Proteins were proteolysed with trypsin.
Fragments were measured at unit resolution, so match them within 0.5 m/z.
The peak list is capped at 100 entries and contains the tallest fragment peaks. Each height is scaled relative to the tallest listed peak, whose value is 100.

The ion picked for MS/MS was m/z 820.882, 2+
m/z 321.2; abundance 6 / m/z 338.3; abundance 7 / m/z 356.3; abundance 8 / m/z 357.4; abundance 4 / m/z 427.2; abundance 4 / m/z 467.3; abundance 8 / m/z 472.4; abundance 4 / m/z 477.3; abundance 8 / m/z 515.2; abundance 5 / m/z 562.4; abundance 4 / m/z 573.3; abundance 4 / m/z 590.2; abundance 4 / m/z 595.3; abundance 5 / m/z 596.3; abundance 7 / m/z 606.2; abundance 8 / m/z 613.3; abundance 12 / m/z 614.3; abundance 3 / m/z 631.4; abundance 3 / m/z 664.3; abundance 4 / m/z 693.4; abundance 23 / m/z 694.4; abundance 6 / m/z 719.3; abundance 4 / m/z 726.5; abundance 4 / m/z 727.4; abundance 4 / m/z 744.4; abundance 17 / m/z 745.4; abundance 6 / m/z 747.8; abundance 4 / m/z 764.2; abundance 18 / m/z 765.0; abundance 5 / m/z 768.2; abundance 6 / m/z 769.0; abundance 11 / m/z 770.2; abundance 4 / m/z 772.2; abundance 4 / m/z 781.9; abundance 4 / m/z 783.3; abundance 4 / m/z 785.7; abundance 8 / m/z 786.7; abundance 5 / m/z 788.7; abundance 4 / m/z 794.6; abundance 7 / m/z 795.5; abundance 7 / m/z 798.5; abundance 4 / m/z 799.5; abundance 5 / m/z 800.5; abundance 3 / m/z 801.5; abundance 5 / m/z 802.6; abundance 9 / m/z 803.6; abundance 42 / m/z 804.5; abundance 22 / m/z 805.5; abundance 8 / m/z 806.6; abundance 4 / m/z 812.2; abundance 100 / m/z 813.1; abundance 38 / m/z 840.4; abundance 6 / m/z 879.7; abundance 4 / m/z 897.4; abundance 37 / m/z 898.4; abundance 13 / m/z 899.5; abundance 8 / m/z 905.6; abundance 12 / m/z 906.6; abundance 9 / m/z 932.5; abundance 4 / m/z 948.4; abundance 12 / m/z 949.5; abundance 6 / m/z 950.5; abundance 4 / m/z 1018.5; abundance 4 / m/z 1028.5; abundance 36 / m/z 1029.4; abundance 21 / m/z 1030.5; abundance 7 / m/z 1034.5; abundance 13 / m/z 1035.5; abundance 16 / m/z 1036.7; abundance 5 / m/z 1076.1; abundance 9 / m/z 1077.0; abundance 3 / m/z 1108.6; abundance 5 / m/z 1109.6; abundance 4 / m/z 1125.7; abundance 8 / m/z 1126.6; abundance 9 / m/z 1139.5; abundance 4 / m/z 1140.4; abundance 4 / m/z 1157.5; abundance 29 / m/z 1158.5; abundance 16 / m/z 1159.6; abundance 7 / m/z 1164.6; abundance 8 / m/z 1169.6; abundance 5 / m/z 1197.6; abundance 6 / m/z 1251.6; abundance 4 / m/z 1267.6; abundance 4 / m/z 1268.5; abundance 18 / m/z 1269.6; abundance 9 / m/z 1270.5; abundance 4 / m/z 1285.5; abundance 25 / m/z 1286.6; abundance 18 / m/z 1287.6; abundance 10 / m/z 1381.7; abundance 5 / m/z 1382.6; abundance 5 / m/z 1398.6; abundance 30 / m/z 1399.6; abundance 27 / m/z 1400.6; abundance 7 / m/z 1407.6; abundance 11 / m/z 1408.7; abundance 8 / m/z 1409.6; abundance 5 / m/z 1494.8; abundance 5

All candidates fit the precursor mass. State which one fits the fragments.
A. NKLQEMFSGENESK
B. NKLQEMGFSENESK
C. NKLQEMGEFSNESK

The answer is NKLQEMGFSENESK, option B. The counts of b and y ions that match are 17 for A, 21 for B and 17 for C.

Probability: 99%
Fragment assignments:
338.3: b3-H2O
356.3: b3
467.3: b4-NH3
477.3: y4
595.3: b5-H2O
596.3: b5-NH3
606.2: y5
613.3: b5
614.3: b5 13C
693.4: y6
694.4: y6 13C
744.4: b6
745.4: b6 13C
764.2: y13(2+)
783.3: b7-H2O
812.2: precursor-H2O(2+)
840.4: y7
897.4: y8
898.4: y8 13C
948.4: b8
949.5: b8 13C
1018.5: b9-NH3
1028.5: y9
1029.4: y9 13C
1035.5: b9
1036.7: b9 13C
1139.5: y10-H2O
1140.4: y10-NH3
1157.5: y10
1158.5: y10 13C
1164.6: b10
1267.6: y11-H2O
1268.5: y11-NH3
1269.6: y11-NH3 13C
1285.5: y11
1286.6: y11 13C
1398.6: y12
1399.6: y12 13C
1407.6: b12
1408.7: b12 13C
1494.8: b13